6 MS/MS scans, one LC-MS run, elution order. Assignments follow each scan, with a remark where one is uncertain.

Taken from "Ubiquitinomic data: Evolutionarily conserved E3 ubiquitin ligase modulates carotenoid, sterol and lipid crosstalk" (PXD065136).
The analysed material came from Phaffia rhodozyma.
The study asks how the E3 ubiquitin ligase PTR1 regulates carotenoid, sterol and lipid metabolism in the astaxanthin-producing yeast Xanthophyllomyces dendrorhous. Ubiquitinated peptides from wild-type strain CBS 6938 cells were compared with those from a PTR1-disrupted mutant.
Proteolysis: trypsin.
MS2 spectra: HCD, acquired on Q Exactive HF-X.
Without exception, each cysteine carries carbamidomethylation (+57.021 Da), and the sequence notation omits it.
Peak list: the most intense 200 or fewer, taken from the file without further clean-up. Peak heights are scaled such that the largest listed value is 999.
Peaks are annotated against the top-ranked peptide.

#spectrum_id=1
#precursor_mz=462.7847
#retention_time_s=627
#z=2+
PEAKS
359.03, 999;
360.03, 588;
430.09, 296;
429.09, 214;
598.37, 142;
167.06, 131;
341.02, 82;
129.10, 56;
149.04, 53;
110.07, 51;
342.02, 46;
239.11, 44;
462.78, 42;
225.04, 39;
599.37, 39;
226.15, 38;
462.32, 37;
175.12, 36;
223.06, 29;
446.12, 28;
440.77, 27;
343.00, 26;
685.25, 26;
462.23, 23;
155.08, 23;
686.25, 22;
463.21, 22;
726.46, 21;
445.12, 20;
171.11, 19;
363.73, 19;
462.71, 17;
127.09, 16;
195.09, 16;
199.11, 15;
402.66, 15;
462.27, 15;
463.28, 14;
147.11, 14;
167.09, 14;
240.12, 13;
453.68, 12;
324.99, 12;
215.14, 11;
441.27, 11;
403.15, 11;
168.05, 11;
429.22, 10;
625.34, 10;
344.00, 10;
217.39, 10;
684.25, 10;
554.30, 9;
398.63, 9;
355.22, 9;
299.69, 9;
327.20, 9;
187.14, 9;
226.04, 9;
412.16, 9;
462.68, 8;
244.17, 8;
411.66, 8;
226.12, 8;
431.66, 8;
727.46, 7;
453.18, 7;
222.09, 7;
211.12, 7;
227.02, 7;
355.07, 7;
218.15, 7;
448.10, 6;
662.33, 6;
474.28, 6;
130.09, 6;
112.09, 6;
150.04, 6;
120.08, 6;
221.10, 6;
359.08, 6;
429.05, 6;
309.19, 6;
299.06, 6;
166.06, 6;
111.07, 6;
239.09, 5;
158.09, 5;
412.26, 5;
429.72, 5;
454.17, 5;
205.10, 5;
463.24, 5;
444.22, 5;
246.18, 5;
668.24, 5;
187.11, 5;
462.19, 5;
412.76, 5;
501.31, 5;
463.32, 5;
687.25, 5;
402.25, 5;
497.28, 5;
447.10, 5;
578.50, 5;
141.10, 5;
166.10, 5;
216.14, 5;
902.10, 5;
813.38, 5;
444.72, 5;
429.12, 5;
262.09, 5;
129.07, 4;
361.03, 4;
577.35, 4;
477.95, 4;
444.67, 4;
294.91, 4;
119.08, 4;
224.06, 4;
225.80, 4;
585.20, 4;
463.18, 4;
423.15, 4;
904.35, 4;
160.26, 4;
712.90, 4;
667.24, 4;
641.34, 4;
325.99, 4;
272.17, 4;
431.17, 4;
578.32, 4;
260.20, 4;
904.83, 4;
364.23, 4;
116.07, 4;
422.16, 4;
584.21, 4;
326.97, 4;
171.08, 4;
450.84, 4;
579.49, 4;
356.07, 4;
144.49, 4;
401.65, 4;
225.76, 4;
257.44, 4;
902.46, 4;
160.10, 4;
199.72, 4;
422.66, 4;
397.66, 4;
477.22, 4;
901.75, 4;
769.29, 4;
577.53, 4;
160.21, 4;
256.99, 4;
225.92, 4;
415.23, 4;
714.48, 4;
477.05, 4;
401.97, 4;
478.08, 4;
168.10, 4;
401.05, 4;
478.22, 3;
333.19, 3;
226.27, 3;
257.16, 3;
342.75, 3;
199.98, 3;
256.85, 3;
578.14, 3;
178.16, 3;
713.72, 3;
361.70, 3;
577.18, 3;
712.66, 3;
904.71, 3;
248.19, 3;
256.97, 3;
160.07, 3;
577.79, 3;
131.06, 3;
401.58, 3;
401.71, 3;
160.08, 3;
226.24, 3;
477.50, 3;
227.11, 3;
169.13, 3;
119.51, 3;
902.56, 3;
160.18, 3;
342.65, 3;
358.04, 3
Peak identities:
ion	m/z
y1	175.12
y3	402.25
y4	501.31
y5	598.37
y5++	299.69
y6	726.46
y6++	363.73
y7++	412.26
b2	199.11
b3	327.20
y1-NH3	158.09
y6-NH3++	355.22
b3-H2O	309.19
a2	171.11
precursor++	462.78
immonium R-NH3	112.09
y6++ M+1	364.23
y7++ M+1	412.76
y5 M+1	599.37
y6 M+1	727.46
Best match: TPKPVVQR
P(correct): 50%
Also possible: something unlisted (prob. 50%)

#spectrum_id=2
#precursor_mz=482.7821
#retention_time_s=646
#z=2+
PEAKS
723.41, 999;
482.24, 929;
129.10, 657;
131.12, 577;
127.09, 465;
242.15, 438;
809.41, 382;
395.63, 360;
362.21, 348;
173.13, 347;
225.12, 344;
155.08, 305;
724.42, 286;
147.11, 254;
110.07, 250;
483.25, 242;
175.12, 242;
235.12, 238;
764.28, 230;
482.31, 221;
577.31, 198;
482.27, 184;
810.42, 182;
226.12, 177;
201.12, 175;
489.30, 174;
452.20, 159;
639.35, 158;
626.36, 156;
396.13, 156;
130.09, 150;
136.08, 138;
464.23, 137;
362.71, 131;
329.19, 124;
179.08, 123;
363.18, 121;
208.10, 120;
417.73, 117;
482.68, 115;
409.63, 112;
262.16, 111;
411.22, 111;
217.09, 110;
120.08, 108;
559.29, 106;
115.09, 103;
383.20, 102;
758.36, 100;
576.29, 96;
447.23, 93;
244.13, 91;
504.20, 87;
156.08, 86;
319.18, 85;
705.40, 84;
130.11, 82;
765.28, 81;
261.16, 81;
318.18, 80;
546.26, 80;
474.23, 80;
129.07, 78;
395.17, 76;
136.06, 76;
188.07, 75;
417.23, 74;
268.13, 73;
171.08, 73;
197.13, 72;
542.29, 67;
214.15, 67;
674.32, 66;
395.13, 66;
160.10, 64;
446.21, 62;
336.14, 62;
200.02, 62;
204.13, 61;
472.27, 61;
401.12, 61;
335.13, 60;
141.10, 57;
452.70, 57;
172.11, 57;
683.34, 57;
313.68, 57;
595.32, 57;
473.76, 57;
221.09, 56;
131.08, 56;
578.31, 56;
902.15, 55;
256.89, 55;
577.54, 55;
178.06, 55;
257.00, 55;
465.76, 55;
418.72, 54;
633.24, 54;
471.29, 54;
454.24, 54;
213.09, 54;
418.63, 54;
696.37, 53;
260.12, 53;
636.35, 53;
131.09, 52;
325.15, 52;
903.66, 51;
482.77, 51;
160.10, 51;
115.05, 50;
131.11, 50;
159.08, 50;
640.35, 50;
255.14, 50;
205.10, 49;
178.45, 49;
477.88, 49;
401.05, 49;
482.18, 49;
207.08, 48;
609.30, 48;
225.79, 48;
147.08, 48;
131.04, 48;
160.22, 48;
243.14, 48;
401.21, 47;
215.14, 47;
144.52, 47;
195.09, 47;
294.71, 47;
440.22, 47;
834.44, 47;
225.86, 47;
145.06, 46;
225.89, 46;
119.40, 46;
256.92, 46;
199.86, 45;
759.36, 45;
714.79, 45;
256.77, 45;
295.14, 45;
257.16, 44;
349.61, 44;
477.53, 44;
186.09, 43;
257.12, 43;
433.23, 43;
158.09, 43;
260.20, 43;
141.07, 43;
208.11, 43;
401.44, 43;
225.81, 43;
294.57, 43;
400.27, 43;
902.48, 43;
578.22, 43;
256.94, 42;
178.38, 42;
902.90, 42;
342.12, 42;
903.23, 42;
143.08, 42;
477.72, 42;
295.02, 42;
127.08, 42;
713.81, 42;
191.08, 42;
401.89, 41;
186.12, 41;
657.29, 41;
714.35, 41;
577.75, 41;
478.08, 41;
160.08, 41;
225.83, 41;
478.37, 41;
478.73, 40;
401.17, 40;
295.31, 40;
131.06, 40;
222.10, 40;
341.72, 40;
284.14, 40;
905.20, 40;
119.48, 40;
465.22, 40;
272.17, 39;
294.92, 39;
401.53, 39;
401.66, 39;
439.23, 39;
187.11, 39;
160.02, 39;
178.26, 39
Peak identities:
ion	m/z
y1	147.11
y2	260.20
y4	489.30
y5	626.36
y5++	313.68
y6	723.41
y6++	362.21
b2	242.15
y1-H2O	129.10
y1-NH3	130.09
y4-H2O	471.29
y4-NH3	472.27
y6-H2O	705.40
y7-NH3	834.44
y7-H2O++	417.23
y7-NH3++	417.73
b2-NH3	225.12
a2	214.15
QPH internal	363.18
PHQT internal	464.23
PHQTL internal	577.31
immonium H	110.07
y1-H2O M+1	130.11
y6++ M+1	362.71
y6 M+1	724.42
Best match: LQPHQTLK
P(correct): 70%
Also possible: something unlisted (prob. 30%)

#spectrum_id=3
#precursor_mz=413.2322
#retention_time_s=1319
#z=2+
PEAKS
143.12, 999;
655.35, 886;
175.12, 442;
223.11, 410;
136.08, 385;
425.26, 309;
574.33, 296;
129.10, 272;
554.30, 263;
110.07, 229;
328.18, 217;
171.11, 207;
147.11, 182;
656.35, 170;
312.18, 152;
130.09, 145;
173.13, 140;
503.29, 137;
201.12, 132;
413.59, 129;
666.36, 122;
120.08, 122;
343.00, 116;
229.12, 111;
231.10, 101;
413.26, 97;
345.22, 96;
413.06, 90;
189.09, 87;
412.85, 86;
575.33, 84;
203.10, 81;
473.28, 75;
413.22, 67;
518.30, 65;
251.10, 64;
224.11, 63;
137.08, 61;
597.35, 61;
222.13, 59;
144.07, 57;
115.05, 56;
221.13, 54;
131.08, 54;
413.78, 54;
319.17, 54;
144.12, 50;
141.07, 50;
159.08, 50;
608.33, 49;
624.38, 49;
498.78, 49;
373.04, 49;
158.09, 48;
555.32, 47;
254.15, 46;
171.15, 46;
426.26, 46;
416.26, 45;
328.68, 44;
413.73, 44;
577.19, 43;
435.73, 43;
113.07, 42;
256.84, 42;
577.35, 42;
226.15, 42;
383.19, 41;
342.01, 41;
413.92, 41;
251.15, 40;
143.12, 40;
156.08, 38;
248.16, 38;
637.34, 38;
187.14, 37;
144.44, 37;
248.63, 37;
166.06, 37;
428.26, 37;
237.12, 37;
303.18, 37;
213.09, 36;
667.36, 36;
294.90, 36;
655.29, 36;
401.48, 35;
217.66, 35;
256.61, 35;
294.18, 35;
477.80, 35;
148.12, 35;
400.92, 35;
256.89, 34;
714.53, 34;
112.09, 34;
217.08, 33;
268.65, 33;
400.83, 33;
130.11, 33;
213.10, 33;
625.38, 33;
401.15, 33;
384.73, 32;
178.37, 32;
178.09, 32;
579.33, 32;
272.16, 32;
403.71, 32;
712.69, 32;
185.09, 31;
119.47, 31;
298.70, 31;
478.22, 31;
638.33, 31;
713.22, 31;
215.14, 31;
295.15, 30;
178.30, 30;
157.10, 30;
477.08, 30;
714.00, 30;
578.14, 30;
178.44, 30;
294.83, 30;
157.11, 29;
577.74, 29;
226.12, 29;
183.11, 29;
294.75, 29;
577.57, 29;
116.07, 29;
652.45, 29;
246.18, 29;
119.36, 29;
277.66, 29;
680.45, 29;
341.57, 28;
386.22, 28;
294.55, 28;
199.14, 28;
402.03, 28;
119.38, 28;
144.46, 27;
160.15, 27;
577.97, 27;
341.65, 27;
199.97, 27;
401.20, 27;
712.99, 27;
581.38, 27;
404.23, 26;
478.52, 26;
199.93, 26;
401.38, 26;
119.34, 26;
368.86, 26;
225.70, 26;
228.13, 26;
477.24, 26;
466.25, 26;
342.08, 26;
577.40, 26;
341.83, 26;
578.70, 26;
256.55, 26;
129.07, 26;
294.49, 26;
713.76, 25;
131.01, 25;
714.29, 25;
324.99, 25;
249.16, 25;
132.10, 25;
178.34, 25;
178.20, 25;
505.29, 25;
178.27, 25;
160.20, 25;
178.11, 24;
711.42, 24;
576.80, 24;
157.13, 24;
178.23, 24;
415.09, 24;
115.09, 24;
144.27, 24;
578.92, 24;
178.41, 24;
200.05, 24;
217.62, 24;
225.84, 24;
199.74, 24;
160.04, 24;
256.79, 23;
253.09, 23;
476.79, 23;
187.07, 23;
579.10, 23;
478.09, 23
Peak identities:
ion	m/z
y1	147.11
y6	655.35
y6++	328.18
y7++	384.73
b2	171.11
b3	228.13
y1-H2O	129.10
y1-NH3	130.09
y2-NH3	201.12
y6-H2O	637.34
y6-NH3	638.33
y6-H2O++	319.17
a2	143.12
precursor-H2O++	404.23
immonium H	110.07
y1-H2O M+1	130.11
a2 M+1	144.12
y1 M+1	148.12
y6++ M+1	328.68
y6 M+1	656.35
Best match: GIGKDHAK
P(correct): 45%
Also possible: something unlisted (prob. 55%)

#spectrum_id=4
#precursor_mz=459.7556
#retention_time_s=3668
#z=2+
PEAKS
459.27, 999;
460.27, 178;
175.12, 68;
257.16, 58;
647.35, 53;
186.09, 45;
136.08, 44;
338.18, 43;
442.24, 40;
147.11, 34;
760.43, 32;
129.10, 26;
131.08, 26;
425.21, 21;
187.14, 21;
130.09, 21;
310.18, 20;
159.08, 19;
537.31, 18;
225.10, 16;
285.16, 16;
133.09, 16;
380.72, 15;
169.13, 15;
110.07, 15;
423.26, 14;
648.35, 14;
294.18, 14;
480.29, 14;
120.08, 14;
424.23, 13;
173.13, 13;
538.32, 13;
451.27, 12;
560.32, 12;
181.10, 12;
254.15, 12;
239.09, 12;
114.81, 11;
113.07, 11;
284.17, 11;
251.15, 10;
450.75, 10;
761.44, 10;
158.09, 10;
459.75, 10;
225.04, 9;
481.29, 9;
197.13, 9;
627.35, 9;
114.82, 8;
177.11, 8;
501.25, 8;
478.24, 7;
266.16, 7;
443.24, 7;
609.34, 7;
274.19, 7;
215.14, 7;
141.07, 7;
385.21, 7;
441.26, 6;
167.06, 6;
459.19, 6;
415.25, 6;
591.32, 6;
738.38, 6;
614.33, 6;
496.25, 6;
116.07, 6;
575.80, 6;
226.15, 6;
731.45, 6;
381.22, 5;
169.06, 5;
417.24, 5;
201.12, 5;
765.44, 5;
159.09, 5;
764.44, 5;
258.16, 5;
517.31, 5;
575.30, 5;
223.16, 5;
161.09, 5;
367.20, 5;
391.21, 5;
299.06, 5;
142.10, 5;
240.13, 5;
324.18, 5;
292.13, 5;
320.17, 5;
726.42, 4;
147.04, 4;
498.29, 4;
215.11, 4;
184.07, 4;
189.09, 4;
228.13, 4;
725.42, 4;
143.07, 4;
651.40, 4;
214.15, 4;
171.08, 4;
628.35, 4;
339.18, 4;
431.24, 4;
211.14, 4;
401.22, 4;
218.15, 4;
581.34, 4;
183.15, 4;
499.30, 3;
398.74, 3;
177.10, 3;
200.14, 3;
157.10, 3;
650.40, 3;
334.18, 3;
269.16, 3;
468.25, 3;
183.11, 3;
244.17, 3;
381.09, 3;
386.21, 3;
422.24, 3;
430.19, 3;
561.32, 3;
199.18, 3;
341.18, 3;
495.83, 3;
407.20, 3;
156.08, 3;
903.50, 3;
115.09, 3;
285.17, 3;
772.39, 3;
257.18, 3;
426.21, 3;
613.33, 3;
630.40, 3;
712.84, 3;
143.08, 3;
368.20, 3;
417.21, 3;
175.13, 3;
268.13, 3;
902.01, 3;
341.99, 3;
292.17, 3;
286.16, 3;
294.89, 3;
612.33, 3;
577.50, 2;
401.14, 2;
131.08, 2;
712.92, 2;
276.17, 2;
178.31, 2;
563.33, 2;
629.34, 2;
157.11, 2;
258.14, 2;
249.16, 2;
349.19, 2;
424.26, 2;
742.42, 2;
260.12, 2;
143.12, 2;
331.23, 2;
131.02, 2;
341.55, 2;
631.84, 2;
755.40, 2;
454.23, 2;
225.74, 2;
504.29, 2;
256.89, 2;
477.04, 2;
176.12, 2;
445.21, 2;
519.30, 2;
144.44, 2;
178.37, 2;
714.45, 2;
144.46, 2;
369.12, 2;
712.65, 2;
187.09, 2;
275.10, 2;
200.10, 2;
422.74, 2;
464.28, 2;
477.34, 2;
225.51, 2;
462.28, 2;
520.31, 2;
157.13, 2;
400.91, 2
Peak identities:
ion	m/z
y1	147.11
y2	310.18
b2	226.15
b4	451.27
b6	609.34
b7	772.39
y1-H2O	129.10
y1-NH3	130.09
y2-H2O	292.17
y6-H2O++	338.18
b6-H2O	591.32
a6	581.34
precursor-H2O++	450.75
precursor++	459.75
immonium Y	136.08
Best match: KPQPSAYK
P(correct): 40%
Also possible: something unlisted (prob. 60%)
Probable second peptide in the scan: IPVSTINIGPVHK, 3+, precursor 458.94. Ions: b2 211.14, y2 284.17, b5 498.29, y5 537.31, y6 650.40, b7 725.42, y7 764.44

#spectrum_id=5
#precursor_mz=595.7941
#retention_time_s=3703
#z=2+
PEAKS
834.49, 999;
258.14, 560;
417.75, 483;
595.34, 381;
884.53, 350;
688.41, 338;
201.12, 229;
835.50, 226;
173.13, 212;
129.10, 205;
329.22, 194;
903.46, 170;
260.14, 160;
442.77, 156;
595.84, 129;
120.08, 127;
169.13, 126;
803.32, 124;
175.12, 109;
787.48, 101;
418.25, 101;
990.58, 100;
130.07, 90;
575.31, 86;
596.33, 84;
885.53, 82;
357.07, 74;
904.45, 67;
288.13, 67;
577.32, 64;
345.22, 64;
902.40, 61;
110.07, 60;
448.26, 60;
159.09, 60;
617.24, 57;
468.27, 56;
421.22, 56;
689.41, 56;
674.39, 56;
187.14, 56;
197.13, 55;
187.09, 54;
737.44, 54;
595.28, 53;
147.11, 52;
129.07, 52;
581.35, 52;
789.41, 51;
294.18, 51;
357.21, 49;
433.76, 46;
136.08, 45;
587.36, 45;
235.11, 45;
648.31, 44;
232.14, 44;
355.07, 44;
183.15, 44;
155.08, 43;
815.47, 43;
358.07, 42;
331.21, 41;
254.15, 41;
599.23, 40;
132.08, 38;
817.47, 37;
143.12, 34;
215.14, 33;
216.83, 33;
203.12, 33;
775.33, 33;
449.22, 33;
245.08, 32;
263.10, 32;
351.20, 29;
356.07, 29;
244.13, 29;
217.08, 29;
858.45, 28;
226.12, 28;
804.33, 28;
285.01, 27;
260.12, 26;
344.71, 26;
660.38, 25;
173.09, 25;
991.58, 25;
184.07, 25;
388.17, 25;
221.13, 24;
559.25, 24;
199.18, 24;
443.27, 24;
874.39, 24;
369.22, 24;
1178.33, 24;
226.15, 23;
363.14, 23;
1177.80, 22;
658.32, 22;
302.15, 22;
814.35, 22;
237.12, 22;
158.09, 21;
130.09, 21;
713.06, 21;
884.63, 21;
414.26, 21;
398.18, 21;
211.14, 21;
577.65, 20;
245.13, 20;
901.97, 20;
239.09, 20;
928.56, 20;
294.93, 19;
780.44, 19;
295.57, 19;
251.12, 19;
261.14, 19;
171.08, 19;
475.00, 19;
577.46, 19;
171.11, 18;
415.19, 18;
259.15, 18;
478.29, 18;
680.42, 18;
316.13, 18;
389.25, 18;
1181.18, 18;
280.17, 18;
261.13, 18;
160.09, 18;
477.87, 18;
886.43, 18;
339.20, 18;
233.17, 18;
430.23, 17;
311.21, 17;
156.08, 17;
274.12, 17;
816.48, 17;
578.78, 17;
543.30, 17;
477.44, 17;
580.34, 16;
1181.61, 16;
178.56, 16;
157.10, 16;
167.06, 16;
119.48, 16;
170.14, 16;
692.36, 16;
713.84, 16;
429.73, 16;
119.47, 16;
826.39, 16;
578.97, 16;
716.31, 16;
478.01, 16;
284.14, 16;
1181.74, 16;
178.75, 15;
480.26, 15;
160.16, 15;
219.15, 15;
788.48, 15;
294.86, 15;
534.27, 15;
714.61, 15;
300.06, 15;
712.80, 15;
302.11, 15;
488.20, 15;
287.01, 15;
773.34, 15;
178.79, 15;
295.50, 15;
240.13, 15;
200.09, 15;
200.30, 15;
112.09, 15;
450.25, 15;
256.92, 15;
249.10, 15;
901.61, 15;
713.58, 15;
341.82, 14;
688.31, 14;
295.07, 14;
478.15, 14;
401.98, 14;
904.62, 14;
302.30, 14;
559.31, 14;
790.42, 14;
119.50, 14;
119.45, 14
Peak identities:
ion	m/z
y1	175.12
y3	389.25
y5	575.31
y6	674.39
y7	789.41
y8	903.46
b2	288.13
y1-NH3	158.09
y8-NH3	886.43
a2	260.14
immonium R-NH3	112.09
immonium W	159.09
immonium W M+1	160.09
a2 M+1	261.14
Best match: TWNDVGELTR
P(correct): 80%
Also possible: something unlisted (prob. 20%)

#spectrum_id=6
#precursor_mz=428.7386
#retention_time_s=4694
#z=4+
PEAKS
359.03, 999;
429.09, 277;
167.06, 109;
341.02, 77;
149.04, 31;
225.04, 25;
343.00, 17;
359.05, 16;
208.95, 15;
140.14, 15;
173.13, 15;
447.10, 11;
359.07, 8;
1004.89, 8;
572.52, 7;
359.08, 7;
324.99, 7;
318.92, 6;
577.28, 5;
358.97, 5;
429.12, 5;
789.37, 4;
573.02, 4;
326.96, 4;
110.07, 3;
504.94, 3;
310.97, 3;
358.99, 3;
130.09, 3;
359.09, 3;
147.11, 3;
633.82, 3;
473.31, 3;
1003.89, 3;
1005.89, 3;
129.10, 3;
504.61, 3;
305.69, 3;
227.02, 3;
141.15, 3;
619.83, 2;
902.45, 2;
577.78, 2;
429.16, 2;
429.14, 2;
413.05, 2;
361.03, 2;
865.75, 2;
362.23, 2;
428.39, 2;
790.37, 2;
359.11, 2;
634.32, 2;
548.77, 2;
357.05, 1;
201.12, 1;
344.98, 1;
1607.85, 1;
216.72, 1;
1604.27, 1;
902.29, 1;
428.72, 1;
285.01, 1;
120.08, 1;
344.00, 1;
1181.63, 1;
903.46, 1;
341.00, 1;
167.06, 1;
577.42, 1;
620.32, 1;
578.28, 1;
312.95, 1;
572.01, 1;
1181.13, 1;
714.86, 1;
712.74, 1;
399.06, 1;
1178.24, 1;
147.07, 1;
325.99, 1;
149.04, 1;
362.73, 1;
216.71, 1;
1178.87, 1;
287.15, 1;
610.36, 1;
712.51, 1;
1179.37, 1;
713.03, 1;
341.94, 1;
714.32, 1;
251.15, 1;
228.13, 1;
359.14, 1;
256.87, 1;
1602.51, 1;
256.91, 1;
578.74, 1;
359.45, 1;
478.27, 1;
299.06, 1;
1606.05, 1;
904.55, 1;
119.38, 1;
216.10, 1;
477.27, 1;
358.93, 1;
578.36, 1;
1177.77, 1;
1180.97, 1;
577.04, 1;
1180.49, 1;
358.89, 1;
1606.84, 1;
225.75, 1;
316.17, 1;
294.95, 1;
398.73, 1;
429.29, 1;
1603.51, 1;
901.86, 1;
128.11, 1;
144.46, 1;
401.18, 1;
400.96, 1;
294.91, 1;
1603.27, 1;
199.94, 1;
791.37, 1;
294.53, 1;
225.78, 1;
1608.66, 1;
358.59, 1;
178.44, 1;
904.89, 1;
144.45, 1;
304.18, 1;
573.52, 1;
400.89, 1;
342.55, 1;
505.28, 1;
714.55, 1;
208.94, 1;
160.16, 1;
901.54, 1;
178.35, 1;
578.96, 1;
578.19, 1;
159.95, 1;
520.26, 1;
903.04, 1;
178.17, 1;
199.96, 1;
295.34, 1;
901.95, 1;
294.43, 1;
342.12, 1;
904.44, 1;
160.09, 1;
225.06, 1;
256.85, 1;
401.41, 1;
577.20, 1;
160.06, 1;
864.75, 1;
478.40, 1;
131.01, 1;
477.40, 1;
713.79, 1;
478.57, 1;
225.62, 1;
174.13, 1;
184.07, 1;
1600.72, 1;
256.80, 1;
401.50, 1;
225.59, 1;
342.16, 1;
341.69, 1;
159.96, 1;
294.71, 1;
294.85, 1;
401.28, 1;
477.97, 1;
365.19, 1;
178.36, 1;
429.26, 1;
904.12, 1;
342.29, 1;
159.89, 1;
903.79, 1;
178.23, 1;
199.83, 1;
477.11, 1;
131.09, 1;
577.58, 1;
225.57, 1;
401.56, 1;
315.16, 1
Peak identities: -
Best match: unidentified